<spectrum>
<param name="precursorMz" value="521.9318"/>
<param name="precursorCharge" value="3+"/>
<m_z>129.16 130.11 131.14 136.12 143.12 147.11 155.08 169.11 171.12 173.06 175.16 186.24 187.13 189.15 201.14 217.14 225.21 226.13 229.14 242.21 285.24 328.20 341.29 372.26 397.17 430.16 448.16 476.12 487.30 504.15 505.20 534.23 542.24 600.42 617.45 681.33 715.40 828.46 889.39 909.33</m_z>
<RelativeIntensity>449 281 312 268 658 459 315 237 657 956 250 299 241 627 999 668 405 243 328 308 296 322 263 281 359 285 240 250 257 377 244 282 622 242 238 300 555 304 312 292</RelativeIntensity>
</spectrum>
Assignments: nothing assigned
Rank 1: not identified
Observed mass: 1562.774 Da

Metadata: Biological source: Mus musculus. MS instrument: Orbitrap Fusion Lumos. Fragments were measured at unit resolution, so match them within 0.5 m/z.